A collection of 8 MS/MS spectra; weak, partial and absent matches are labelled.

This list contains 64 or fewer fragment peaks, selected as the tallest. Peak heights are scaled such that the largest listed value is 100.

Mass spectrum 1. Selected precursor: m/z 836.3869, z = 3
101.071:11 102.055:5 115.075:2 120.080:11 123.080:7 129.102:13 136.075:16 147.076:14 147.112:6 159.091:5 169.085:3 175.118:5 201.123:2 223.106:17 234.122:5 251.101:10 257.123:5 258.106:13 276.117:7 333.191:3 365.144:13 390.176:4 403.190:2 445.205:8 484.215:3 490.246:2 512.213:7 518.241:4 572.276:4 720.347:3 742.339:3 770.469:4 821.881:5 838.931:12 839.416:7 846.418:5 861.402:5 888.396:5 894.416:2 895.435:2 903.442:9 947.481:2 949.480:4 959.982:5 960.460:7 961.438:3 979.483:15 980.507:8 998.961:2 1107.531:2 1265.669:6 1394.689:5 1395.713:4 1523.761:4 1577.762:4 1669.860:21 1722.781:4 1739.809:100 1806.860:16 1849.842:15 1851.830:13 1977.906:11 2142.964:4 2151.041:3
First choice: SYNFQQPGFTSGTGHFTAM[Oxidation]VWK
Estimated probability: 0.90
Fragment matches:
- 101.071: imm(Q)
- 120.080: imm(F)
- 129.102: y1-H2O
- 136.075: imm(Y)
- 147.112: y1
- 159.091: imm(W)
- 223.106: a2
- 251.101: b2
- 257.123: int QQ
- 333.191: y2
- 365.144: b3
- 390.176: int NFQ
- 484.215: a4
- 512.213: b4
- 821.881: y15^2
- 861.402: y16-H2O^2
- 1722.781: y16-NH3
- 1739.809: y16
- 1849.842: y17-H2O
- 1977.906: y18-H2O

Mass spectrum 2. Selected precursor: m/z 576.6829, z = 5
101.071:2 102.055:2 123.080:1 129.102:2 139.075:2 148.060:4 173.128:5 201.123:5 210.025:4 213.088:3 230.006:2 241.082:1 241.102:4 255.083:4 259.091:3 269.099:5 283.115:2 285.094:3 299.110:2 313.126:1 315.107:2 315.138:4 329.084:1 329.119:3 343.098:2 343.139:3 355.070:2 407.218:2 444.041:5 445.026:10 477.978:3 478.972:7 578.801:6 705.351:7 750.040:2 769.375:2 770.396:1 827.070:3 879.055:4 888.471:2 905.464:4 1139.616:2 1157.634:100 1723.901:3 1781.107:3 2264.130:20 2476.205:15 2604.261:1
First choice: EELPSAHESFRQKLAAFAGMTSSC[Carbamidomethyl]PK
Estimated probability: 0.60
Other candidates: another sequence or form (prob. 0.40)
Fragment matches:
- 101.071: imm(Q)
- 102.055: a1
- 129.102: y1-H2O
- 241.082: b2-H2O
- 259.091: b2
- 770.396: b13^2
- 1723.901: b15
- 2476.205: b23
- 2604.261: y24-NH3

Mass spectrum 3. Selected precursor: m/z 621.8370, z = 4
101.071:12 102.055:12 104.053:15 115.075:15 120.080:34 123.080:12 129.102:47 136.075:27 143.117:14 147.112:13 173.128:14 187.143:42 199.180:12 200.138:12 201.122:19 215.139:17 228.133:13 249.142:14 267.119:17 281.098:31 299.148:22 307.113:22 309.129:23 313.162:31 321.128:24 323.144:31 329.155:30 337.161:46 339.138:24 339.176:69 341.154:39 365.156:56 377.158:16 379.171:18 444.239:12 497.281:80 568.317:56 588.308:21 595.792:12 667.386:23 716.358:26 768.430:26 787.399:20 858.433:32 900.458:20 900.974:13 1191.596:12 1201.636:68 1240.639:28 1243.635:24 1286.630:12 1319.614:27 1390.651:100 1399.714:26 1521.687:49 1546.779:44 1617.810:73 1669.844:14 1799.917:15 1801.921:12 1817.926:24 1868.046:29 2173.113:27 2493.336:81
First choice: GAGKEAAGKSSGPTSLFAVTVAPPGAR
Estimated probability: 0.90
Fragment matches:
- 101.071: a2
- 102.055: imm(E)
- 120.080: imm(F)
- 249.142: y5^2
- 497.281: y5
- 568.317: y6
- 667.386: y7
- 768.430: y8
- 900.458: b20-H2O^2
- 1286.630: b15
- 1399.714: b16
- 1546.779: b17
- 1617.810: b18
- 1799.917: b20-H2O
- 1817.926: b20

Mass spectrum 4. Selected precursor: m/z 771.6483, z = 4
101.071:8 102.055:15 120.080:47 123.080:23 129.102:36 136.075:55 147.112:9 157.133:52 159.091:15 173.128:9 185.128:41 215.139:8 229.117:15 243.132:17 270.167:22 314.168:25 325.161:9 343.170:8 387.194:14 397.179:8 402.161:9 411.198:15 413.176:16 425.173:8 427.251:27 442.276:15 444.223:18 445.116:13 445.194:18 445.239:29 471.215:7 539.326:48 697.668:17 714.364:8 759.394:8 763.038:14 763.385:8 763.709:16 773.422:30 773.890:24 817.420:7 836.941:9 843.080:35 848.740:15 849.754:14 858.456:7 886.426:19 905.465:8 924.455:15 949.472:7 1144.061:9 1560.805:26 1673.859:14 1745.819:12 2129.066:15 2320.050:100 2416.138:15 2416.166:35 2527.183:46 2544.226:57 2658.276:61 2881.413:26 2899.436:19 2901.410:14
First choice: AIELLQEFSDQHPENAAEIKLTM[Oxidation]AQLK
Estimated probability: 0.90
Fragment matches:
- 101.071: imm(Q)
- 102.055: imm(E)
- 120.080: imm(F)
- 129.102: y1-H2O
- 147.112: y1
- 157.133: a2
- 185.128: b2
- 314.168: b3
- 427.251: b4
- 763.038: y20^3
- 836.941: y15^2
- 848.740: y22^3
- 886.426: y23^3
- 905.465: y16^2
- 1144.061: y20^2
- 2416.166: y21
- 2527.183: y22-NH3
- 2544.226: y22
- 2881.413: y25-H2O
- 2899.436: y25

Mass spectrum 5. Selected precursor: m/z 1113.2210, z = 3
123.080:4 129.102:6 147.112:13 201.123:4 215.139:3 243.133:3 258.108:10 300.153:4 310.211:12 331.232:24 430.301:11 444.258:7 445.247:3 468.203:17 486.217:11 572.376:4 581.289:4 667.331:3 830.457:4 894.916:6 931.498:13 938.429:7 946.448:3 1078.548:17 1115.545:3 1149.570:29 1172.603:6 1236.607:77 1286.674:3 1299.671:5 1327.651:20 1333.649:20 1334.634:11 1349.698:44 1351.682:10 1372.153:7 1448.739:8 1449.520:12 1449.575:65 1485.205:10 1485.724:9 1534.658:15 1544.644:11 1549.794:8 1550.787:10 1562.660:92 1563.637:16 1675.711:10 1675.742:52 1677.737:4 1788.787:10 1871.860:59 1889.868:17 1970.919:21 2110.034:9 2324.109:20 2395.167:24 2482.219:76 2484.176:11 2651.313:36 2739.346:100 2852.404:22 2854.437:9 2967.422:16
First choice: EGALDLSGLSAVDTSQLFSIPKDFWEQEVR
Estimated probability: 0.90
Fragment matches:
- 258.108: b3
- 300.153: int ALD
- 468.203: b5-H2O
- 486.217: b5
- 581.289: b6-H2O
- 667.331: y10^2
- 1236.607: y9
- 1333.649: y10
- 2110.034: y17
- 2324.109: y19
- 2395.167: y20
- 2482.219: y21
- 2739.346: y24
- 2852.404: y25
- 2967.422: y26

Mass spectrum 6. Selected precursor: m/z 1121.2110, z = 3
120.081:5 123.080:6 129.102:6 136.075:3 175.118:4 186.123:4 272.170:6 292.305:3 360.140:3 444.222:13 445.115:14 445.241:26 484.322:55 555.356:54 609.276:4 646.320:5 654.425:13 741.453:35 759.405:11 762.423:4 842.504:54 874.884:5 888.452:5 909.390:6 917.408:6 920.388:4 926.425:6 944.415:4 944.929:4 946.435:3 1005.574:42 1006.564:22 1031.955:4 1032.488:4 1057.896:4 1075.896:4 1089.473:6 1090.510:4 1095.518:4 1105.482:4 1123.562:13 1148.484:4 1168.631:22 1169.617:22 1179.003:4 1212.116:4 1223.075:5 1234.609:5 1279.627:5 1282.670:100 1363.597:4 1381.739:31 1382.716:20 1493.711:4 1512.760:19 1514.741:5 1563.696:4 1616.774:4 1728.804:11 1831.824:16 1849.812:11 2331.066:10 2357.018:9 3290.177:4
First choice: GKNQAFIEMNTEEAANTMVNYYTSVAPVLR
Estimated probability: 0.99
Fragment matches:
- 120.081: imm(F)
- 136.075: imm(Y)
- 175.118: y1
- 186.123: b2
- 272.170: a3
- 360.140: int TEE
- 484.322: y4
- 555.356: y5
- 609.276: b11-NH3^2
- 646.320: b6
- 654.425: y6
- 741.453: y7
- 759.405: b7
- 842.504: y8
- 874.884: b16^2
- 888.452: b8
- 1005.574: y9
- 1031.955: b19-NH3^2
- 1168.631: y10
- 1179.003: b21^2
- 1234.609: b11
- 1282.670: y11
- 1363.597: b12
- 1381.739: y12
- 1512.760: y13
- 1563.696: b14
- 1831.824: b17-H2O
- 1849.812: b17
- 2357.018: b21

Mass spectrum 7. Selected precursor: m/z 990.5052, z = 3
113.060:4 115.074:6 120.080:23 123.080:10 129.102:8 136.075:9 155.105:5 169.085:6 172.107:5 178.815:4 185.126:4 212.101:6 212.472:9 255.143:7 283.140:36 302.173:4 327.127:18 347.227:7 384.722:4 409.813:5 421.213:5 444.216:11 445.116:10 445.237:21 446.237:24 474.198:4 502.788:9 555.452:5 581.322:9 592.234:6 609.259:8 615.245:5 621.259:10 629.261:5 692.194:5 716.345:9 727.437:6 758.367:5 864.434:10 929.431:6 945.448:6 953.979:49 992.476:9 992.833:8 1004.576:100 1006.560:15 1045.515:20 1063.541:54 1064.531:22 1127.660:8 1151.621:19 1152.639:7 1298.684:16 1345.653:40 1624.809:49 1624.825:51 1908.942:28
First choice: NKSGSLEFSIPGQPNDFFPVQVSFISK
Estimated probability: 0.60
Other candidates: another sequence or form (prob. 0.40)
Fragment matches:
- 120.080: imm(F)
- 129.102: y1-H2O
- 212.101: int PN
- 283.140: int PGQ
- 327.127: int PND
- 347.227: y3
- 445.237: int FSIP
- 502.788: y9^2
- 581.322: y5
- 609.259: int PGQPND
- 621.259: int PNDFF
- 716.345: b7
- 945.448: y17-NH3^2
- 953.979: y17^2
- 1004.576: y9
- 1045.515: b10-H2O
- 1063.541: b10
- 1151.621: y10
- 1298.684: y11
- 1345.653: b13
- 1624.825: y14

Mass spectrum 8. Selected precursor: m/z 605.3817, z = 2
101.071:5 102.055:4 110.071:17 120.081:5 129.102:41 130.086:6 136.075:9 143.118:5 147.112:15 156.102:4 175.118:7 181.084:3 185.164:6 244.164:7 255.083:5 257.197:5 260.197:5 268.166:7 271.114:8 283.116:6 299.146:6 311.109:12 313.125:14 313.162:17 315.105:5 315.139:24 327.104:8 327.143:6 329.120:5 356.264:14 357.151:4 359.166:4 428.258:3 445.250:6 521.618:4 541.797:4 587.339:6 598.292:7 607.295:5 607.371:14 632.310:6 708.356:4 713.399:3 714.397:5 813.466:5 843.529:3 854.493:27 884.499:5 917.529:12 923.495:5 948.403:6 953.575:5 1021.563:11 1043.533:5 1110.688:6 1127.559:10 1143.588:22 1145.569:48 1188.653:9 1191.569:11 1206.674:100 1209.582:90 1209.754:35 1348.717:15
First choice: KKVPAVPETLK
Estimated probability: 0.90
Fragment matches:
- 102.055: imm(E)
- 129.102: y1-H2O
- 130.086: y1-NH3
- 147.112: y1
- 257.197: b2
- 260.197: y2
- 356.264: b3
- 587.339: y5
- 854.493: y8
- 953.575: y9
- 1209.754: precursor

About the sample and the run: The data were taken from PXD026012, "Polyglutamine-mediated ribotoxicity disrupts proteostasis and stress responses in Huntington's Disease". The study's record names Homo sapiens and Mus musculus. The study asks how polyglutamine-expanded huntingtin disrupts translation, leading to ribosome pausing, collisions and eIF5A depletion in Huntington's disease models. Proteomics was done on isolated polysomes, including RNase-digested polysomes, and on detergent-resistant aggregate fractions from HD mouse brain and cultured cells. The digesting enzyme was trypsin. The software merged each recognised isotope cluster into one peak at charge 1.